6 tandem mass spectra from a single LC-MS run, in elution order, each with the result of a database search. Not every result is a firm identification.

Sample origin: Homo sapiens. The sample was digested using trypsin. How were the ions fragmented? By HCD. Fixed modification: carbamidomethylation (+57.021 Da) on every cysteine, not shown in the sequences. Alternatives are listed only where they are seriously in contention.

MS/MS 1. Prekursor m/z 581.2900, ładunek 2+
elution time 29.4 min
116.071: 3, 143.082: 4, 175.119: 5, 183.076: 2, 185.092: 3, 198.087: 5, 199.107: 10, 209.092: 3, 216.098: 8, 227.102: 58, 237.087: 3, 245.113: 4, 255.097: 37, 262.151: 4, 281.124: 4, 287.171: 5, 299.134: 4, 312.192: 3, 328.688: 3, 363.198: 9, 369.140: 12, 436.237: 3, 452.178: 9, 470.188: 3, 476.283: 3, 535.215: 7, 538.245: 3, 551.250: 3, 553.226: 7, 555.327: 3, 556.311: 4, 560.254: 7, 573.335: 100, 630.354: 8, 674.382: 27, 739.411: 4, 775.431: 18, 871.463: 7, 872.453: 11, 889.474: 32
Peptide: [Acetyl]-TENTTPITSR
Assignment confidence: 0.99
Other candidates: nothing close
Modifications: acetylation on the N-terminus
Molecular formula: C47H80N14O20
Protein's organism: Homo sapiens
Assigned peaks: 175.12 (y1) | 262.15 (y2) | 363.20 (y3) | 476.28 (y4) | 573.34 (y5) | 287.17 (y5²⁺) | 674.38 (y6) | 775.43 (y7) | 889.47 (y8) | 555.33 (y5-H2O) | 556.31 (y5-NH3) | 328.69 (y6-H2O²⁺) | 871.46 (y8-H2O) | 872.45 (y8-NH3) | 436.24 (y8-H2O²⁺) | 255.10 (b2-H2O) | 369.14 (b3-H2O) | 470.19 (b4-H2O) | 116.07 (a1) | 245.11 (a2) | 198.09 (NT-H2O internal) | 199.11 (TP internal) | 216.10 (NT internal) | 312.19 (TPI internal)

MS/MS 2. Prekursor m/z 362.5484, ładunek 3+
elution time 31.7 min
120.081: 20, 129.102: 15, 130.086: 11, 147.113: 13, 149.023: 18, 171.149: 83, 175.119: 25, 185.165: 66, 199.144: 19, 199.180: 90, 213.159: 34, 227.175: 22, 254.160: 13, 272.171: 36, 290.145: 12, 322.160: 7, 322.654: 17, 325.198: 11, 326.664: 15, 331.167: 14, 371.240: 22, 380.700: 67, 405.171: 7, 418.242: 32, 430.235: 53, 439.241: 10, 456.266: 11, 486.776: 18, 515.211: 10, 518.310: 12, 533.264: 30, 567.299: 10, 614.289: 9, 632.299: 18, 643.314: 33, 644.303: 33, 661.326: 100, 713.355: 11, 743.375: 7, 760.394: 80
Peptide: ILVVQDRN[Deamidated]K
Assignment confidence: 0.99
Other candidates: nothing close
Modifications: deamidation on N8
Molecular formula: C47H84N14O15
Protein's organism: Homo sapiens
Assigned peaks: 147.11 (y1) | 418.24 (y3) | 533.26 (y4) | 661.33 (y5) | 331.17 (y5²⁺) | 760.39 (y6) | 380.70 (y6²⁺) | 430.24 (y7²⁺) | 486.78 (y8²⁺) | 227.18 (b2) | 129.10 (y1-H2O) | 130.09 (y1-NH3) | 643.31 (y5-H2O) | 644.30 (y5-NH3) | 322.16 (y5-H2O²⁺) | 322.65 (y5-NH3²⁺) | 199.18 (a2) | 171.15 (VV-CO internal) | 185.17 (LV-CO internal) | 199.14 (VV internal) | 213.16 (LV internal)

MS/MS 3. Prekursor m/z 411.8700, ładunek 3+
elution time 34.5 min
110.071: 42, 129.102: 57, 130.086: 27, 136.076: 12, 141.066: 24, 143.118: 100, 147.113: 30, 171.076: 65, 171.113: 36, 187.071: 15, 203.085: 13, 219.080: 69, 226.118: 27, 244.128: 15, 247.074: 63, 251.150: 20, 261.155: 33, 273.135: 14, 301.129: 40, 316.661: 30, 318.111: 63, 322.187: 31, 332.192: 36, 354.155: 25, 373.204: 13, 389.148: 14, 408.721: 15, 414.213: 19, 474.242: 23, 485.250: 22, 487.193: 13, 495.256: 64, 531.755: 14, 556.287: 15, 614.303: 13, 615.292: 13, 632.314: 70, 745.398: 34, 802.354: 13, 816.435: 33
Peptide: VADMALHYANK at M+1
Assignment confidence: 0.90
Other candidates: nothing close
Modifications: none
Molecular formula: C54H85N15O16S
Protein's organism: Homo sapiens
Assigned peaks: 147.11 (y1) | 261.16 (y2) | 332.19 (y3) | 495.26 (y4) | 632.31 (y5) | 316.66 (y5²⁺) | 745.40 (y6) | 373.20 (y6²⁺) | 816.44 (y7) | 408.72 (y7²⁺) | 474.24 (y8²⁺) | 531.76 (y9²⁺) | 171.11 (b2) | 129.10 (y1-H2O) | 130.09 (y1-NH3) | 244.13 (y2-NH3) | 615.29 (y5-NH3) | 143.12 (a2) | 187.07 (AD internal) | 203.09 (MA internal) | 219.08 (DM-CO internal) | 247.07 (DM internal) | 251.15 (LH internal) | 273.14 (HY-CO internal) | 301.13 (HY internal) | 318.11 (ADM internal) | 322.19 (ALH internal) | 389.15 (ADMA internal) | 414.21 (LHY internal) | 485.25 (ALHY internal) | 110.07 (immonium H) | 136.08 (immonium Y)

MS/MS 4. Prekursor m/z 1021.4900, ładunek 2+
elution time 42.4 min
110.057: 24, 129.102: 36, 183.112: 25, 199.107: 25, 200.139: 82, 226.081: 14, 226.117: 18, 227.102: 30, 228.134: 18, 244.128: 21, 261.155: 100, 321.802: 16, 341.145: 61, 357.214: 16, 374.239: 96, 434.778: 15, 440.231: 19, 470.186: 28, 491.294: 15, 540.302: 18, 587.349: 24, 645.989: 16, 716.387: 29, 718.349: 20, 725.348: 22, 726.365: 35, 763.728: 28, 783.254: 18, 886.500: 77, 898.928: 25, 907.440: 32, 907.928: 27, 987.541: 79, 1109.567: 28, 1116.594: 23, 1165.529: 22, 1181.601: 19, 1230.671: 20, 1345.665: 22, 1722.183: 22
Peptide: NLPENENN[Deamidated]ETGLENVINK
Assignment confidence: 0.50
Other candidates: NLPENEN[Deamidated]NETGLENVINK, probability 0.45
Protein's organism: Homo sapiens
Assigned peaks (first sequence): 261.16 (y2) | 374.24 (y3) | 587.35 (y5) | 716.39 (y6) | 886.50 (y8) | 987.54 (y9) | 1116.59 (y10) | 1345.67 (y12) | 907.93 (y16²⁺) | 228.13 (b2) | 129.10 (y1-H2O) | 244.13 (y2-NH3) | 357.21 (y3-NH3) | 898.93 (y16-H2O²⁺) | 200.14 (a2) | 199.11 (PE-CO internal) | 227.10 (PE internal) | 341.15 (PEN internal) | 470.19 (PENE internal)

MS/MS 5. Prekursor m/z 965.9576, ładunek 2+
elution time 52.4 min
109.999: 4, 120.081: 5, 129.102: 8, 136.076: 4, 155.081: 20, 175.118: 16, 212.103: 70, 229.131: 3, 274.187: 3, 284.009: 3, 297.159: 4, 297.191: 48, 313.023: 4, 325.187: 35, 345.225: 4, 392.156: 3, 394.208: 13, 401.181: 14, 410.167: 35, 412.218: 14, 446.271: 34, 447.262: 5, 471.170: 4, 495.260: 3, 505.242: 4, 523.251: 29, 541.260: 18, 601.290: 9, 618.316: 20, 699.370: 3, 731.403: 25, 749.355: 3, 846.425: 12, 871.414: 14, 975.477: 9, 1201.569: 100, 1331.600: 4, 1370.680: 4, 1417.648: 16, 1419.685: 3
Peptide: [Acetyl]-FPGGLSEPEEDIGDTAVR
Assignment confidence: 0.99
Other candidates: nothing close
Modifications: acetylation on the N-terminus
Molecular formula: C83H127N21O32
Protein's organism: Homo sapiens
Assigned peaks: 175.12 (y1) | 274.19 (y2) | 345.23 (y3) | 446.27 (y4) | 618.32 (y6) | 731.40 (y7) | 846.43 (y8) | 975.48 (y9) | 1201.57 (y11) | 1417.65 (y13) | 871.41 (y17²⁺) | 401.18 (b4) | 155.08 (PG internal) | 212.10 (PGG internal) | 325.19 (PGGL internal) | 412.22 (PGGLS internal) | 471.17 (PEED internal) | 541.26 (PGGLSE internal) | 120.08 (immonium F)

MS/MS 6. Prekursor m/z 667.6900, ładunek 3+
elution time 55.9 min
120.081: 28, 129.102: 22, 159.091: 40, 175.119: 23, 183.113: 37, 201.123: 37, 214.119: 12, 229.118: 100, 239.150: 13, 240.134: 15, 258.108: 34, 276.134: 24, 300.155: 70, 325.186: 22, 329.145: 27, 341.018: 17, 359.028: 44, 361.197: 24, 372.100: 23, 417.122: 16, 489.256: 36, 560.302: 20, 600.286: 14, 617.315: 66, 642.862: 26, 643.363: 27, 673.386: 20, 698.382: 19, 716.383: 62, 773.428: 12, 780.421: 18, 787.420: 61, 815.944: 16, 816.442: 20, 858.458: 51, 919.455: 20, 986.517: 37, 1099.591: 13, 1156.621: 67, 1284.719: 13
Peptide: LDAAAFQKGLQAAVQQWR
Assignment confidence: 0.99
Other candidates: nothing close
Modifications: none
Molecular formula: C90H141N27O25
Protein's organism: Homo sapiens
Assigned peaks: 175.12 (y1) | 361.20 (y2) | 489.26 (y3) | 617.32 (y4) | 716.38 (y5) | 787.42 (y6) | 858.46 (y7) | 986.52 (y8) | 1099.59 (y9) | 1156.62 (y10) | 1284.72 (y11) | 642.86 (y11²⁺) | 780.42 (y13²⁺) | 815.94 (y14²⁺) | 229.12 (b2) | 300.16 (b3) | 600.29 (y4-NH3) | 698.38 (y12-NH3²⁺) | 201.12 (a2) | 214.12 (AAA internal) | 258.11 (DAA internal) | 276.13 (FQ internal) | 329.15 (DAAA internal) | 120.08 (immonium F) | 159.09 (immonium W) | 643.36 (y11²⁺ 13C) | 816.44 (y14²⁺ 13C)